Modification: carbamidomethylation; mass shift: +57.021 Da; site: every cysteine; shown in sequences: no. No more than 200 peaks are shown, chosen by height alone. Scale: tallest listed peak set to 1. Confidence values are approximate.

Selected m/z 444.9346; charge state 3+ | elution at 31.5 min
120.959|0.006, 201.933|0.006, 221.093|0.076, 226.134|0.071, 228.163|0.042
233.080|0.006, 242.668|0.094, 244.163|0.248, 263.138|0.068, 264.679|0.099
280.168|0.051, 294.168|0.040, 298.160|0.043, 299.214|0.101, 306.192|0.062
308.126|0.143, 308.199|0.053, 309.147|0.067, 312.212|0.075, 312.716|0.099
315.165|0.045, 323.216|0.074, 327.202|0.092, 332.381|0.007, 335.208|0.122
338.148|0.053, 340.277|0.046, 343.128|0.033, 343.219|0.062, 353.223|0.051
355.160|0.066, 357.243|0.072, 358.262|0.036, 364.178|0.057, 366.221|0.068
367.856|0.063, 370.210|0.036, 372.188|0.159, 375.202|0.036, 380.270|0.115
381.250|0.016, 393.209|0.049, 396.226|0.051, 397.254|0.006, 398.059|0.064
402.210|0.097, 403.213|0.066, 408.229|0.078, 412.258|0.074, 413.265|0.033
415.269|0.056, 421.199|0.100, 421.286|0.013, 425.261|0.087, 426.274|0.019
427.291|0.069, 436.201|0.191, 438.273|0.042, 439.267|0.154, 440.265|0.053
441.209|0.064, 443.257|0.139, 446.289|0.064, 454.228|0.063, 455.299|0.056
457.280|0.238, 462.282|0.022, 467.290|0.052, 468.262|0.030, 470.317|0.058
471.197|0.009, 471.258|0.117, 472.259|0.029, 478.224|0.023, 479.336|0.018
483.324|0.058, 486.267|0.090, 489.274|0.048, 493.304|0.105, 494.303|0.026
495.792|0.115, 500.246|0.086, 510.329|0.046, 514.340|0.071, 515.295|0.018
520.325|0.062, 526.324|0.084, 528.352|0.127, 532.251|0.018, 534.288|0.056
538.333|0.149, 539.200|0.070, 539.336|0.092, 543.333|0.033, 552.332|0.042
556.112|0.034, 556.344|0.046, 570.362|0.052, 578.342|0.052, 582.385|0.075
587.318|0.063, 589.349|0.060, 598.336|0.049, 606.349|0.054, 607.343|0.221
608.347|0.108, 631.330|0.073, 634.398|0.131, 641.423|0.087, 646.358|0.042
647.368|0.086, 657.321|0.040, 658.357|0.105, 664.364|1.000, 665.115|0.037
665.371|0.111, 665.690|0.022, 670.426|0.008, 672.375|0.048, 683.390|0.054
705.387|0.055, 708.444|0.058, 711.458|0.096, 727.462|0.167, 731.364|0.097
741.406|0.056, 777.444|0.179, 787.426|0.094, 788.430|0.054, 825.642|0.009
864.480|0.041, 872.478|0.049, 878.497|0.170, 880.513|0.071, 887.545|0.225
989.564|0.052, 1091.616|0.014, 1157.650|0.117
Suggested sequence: LKNVTLGYSLPK
Assignment confidence: high
Alternatives: none
Formula: C62H105N15O17 | Precursor error: +0.5 ppm | Intensity explained: 29% | Bonds covered: 7 of 11 | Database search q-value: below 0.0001 | Observed mass: 1331.782 Da
Fragment assignments:
- 244.163: y2
- 315.165: NVT internal
- 357.243: y3
- 426.274: y4-H2O
- 438.273: b4-NH3
- 439.267: p-NH3+++
- 443.257: KNVT internal
- 455.299: b4
- 528.352: a5
- 538.333: b5-H2O
- 539.336: b5-H2O isotope
- 556.344: b5
- 607.343: y5
- 608.347: y5 isotope
- 646.358: y6-H2O
- 664.364: y6
- 665.371: y6 isotope
- 708.444: b7-H2O
- 777.444: y7
- 872.478: b8-NH3
- 878.497: y8
- 1091.616: y10

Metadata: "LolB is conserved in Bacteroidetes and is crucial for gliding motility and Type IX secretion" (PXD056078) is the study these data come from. Taxon: Flavobacterium johnsoniae. The enzyme used for digestion was trypsin. Spectra from timsTOF Pro.